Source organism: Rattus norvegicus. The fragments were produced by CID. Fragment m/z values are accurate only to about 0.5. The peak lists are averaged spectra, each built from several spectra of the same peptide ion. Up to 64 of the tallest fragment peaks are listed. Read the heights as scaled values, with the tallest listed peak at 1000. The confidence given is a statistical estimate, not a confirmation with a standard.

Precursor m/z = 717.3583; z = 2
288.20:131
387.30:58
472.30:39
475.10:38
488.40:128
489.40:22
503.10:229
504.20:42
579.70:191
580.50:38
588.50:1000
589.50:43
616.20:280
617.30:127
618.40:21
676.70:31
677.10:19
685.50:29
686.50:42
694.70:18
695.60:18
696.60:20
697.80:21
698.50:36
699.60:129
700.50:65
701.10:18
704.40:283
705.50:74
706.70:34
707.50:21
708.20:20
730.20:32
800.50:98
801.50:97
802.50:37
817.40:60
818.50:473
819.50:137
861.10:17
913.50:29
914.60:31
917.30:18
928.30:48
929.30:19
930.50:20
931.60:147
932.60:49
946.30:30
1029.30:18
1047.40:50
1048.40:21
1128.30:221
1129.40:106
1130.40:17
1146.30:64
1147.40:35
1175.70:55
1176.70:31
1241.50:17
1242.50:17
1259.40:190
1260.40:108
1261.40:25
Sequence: Q(-17.03)M(+15.99)PFLNSETVLR - secure, 99%
Mods: cyclisation to pyroglutamate on Q1 and oxidation on M2
Molecular formula: C63H100N16O20S
Cleavages seen: 9 of 11
From protein: Beta-casein (Csn2, P02665)
Position in protein: 124-135
Protein's organism: Rattus norvegicus
Residues the ladder does not order: Q1-M2, P3-F4
Assignments: 288.20 = y2; 387.30 = y3; 488.40 = y4; 704.40 = y6; 818.50 = y7; 931.60 = y8; 1175.70 = y10; 588.50 = y10++; 503.10 = b4; 616.20 = b5; 730.20 = b6; 817.40 = b7; 946.30 = b8; 1047.40 = b9; 1259.40 = b11; 686.50 = y6-H2O; 913.50 = y8-H2O; 914.60 = y8-NH3; 928.30 = b8-H2O; 475.10 = a4; 800.50 = y7-H2O or b7-NH3; 489.40 = y4 iso1; 504.20 = b4 iso1; 705.50 = y6 iso1; 819.50 = y7 iso1; 932.60 = y8 iso1; 1048.40 = b9 iso1; 1176.70 = y10 iso1; 1260.40 = b11 iso1